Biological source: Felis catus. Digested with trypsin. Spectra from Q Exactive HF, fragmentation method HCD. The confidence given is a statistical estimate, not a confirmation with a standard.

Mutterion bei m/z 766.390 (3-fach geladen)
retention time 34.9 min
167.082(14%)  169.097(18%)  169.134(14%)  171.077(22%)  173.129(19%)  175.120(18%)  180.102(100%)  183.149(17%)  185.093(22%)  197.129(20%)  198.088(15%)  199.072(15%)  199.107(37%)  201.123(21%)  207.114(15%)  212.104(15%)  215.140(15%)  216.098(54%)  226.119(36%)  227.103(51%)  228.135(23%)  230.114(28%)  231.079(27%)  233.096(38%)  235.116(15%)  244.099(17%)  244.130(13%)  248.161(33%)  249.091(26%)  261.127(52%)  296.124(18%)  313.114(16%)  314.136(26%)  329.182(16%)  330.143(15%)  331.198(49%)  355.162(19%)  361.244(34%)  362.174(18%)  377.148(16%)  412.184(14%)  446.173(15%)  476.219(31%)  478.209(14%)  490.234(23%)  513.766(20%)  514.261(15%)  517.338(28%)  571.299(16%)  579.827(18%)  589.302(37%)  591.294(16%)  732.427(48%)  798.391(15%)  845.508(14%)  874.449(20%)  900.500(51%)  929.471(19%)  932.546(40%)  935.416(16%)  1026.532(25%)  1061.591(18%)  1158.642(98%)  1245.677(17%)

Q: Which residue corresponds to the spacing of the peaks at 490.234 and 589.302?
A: Observed difference: 99.068. Matching residue: valine (V). Residue mass: 99.068.

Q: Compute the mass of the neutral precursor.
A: From (m/z − 1.00728) × 3 we get 2296.148 Da.

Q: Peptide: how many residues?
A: Length: 21 residues.

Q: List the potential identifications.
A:
* IM[Oxidation]TQVSQM[Oxidation]TSPESLSQGVLTK | 99%

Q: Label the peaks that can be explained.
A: 197.13 = b(2)-CH4SO, 248.16 = y(2), 261.13 = b(2), 296.12 = internal SPE-H2O, 314.14 = internal SPE, 329.18 = internal TQV, 361.24 = y(3), 362.17 = b(3), 377.15 = internal M[Oxidation]TQ, 476.22 = internal M[Oxidation]TQV, 490.23 = b(4), 517.34 = y(5), 571.30 = b(5)-H2O, 579.83 = y(11) 2+, 589.30 = b(5), 732.43 = y(7), 845.51 = y(8), 932.55 = y(9), 1061.59 = y(10), 1158.64 = y(11), 1245.68 = y(12)

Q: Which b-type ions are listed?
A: b2, b3, b4 and b5.

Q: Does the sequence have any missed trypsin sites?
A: None.

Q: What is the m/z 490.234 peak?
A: What appears at m/z 490.234 is b(4), namely the first 4 residues (IMTQ), charge 1+.